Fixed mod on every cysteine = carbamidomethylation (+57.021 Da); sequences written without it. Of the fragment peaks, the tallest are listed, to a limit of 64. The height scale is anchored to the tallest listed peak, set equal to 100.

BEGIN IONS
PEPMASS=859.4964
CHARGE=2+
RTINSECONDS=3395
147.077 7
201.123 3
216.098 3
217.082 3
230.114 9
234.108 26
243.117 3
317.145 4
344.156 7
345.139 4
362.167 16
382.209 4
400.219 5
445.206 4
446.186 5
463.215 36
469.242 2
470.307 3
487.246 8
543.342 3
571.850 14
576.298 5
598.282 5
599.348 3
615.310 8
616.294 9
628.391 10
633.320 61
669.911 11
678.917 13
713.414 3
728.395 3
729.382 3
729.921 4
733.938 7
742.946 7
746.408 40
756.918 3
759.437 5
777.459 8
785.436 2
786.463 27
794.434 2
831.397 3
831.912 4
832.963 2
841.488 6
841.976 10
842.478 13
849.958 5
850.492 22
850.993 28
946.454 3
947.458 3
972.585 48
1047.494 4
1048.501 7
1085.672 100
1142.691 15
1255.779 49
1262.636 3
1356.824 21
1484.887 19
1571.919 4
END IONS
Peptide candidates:
1. TVIREFILLGLTQSQ	0.95
Calculated mass: 1716.9774 Da
Precursor mass error: +0.5 ppm
Share of listed intensity explained: 83%
Cleavages seen: 10 of 14
Residues whose order the peaks leave open: T1-V2, I3-R4, F6-L8
Fragment ions: 147.077 y(1) | 201.123 b(2) | 216.098 y(2)-H2O | 217.082 y(2)-NH3 | 230.114 int(TQ) | 234.108 y(2) | 317.145 int(TQS) | 344.156 y(3)-H2O | 345.139 y(3)-NH3 | 362.167 y(3) | 400.219 int(GLTQ) | 445.206 y(4)-H2O | 446.186 y(4)-NH3 | 463.215 y(4) | 470.307 b(4) | 543.342 b(9)²⁺ | 571.850 b(10)²⁺ | 576.298 y(5) | 599.348 b(5) | 615.310 y(6)-H2O | 616.294 y(6)-NH3 | 628.391 b(11)²⁺ | 633.320 y(6) | 669.911 b(12)-H2O²⁺ | 678.917 b(12)²⁺ | 733.938 b(13)-H2O²⁺ | 742.946 b(13)²⁺ | 759.437 y(13)²⁺ | 777.459 b(14)-H2O²⁺ | 786.463 b(14)²⁺ | 841.488 b(7)-H2O | 842.478 b(7)-NH3 | 850.492 precursor-H2O²⁺ | 850.993 precursor-H2O²⁺+i | 972.585 b(8) | 1085.672 b(9) | 1142.691 b(10) | 1255.779 b(11) | 1356.824 b(12) | 1484.887 b(13) | 1571.919 b(14)

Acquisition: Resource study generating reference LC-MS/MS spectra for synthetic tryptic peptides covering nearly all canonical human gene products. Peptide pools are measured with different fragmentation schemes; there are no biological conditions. Experimental condition: run type: standard. Fragmentation method: HCD. Source: synthetic peptides.